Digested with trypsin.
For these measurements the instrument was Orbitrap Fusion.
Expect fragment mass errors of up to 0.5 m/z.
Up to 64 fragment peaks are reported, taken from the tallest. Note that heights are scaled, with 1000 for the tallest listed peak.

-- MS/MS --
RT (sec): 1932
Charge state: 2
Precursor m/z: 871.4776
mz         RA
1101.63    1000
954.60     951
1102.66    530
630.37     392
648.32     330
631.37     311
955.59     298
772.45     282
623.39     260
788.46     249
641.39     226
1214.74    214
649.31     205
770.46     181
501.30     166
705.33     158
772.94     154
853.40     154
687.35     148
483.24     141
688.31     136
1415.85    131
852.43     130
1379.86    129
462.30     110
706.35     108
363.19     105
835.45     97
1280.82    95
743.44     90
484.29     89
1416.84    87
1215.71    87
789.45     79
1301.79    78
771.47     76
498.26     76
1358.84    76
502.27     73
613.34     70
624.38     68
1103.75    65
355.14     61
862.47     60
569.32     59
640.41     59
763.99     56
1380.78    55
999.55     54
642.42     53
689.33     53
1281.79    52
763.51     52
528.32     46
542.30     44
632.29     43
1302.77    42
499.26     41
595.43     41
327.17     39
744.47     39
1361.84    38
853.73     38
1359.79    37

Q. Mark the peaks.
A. 327.17 (b3) | 363.19 (y3) | 462.30 (y4) | 528.32 (b6) | 542.30 (y10-H2O^2+) | 613.34 (a7) | 623.39 (b7-H2O) | 641.39 (b7) | 642.42 (b7 13C) | 743.44 (y7) | 744.47 (y7 13C) | 763.51 (y15-H2O^2+) | 770.46 (b8-H2O) | 772.45 (y15^2+) | 788.46 (b8) | 789.45 (b8 13C) | 862.47 (p-H2O^2+) | 954.60 (y9) | 955.59 (y9 13C) | 999.55 (b10) | 1101.63 (y10) | 1102.66 (y10 13C) | 1214.74 (y11) | 1215.71 (y11 13C) | 1280.82 (b13) | 1281.79 (b13 13C) | 1301.79 (y12) | 1302.77 (y12 13C) | 1358.84 (y13) | 1359.79 (y13 13C) | 1361.84 (b14-H2O) | 1379.86 (b14) | 1380.78 (b14 13C) | 1415.85 (y14) | 1416.84 (y14 13C)

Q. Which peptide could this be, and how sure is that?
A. VVQGGSIFPNPALVTDK [very high, 99%]

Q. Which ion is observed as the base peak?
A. m/z 1101.63 corresponds to y10, i.e. the last 10 residues (FPNPALVTDK), charge 1+.